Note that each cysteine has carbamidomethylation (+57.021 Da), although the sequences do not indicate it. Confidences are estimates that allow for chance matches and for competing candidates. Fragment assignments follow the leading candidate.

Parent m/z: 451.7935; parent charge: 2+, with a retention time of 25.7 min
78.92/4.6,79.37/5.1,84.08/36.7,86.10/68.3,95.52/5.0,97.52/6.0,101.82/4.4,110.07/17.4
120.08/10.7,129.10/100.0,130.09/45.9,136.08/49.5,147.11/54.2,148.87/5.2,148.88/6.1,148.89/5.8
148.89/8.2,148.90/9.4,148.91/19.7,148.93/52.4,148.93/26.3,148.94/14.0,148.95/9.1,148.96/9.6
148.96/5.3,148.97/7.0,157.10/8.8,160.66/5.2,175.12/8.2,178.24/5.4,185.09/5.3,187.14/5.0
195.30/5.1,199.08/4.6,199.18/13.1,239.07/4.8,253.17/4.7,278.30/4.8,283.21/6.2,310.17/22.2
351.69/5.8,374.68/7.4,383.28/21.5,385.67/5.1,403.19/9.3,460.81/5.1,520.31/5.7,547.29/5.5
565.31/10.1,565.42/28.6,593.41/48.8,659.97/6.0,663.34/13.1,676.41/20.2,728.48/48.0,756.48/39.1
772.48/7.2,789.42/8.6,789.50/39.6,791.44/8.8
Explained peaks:
mz,ion
147.11,y1 +K
310.17,y2 +Y
520.31,y4 +PL
676.41,y5 +R
789.50,y6 +L
383.28,b3 +ILR
593.41,b5 +PL
756.48,b6 +Y
129.10,y1-18
130.09,y1-17
772.48,y6-17
199.18,a2
565.42,a5
728.48,a6
84.08,K-17 immonium
86.10,L/I immonium
136.08,Y immonium
Suggested sequence: ILRPLYK [0.95]
Monoisotopic mass: 901.5749 Da; Precursor mass error: -2.7 ppm; Backbone bonds with an ion: 5 of 6; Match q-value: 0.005; Taxon: Prevotella intermedia; Neutral mass: 901.572 Da

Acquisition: The biological material was derived from Prevotella intermedia ATCC 25611 = DSM 20706. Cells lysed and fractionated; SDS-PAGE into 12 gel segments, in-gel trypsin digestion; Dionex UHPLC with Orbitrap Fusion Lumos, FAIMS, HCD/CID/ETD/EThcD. Enzymatic digestion was performed using trypsin. Acquisition instrument: Orbitrap Fusion Lumos.